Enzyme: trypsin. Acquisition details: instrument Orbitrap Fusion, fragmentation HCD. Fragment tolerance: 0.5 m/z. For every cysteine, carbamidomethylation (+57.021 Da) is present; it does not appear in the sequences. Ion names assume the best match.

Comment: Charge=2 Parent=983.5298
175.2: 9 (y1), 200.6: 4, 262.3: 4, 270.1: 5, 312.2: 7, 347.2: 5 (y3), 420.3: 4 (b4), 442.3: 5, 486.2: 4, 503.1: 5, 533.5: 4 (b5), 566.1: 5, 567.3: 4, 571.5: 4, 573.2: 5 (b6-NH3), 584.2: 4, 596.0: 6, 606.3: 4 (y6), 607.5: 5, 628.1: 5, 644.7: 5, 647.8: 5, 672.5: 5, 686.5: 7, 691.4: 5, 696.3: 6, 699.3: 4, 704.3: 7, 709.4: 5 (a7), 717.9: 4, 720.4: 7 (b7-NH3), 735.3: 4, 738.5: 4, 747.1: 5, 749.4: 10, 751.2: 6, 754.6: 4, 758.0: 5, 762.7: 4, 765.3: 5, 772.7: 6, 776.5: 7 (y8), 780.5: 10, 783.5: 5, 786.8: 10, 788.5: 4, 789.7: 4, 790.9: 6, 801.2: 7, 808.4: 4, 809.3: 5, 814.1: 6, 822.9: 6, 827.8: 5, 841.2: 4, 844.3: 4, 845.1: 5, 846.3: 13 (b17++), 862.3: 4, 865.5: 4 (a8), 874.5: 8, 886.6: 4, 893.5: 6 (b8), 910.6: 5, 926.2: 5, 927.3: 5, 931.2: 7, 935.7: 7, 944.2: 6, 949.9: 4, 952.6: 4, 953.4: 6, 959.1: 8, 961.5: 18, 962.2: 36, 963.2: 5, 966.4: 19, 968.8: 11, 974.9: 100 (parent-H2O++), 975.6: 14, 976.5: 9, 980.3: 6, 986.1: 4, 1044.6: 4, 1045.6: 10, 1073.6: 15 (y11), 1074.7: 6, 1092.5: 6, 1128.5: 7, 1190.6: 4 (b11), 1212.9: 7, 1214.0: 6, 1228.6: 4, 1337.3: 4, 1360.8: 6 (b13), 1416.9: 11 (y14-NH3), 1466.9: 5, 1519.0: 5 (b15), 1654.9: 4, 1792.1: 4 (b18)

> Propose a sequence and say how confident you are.
#1 SAFNLGFRPTVVASATATR (prob. 99%)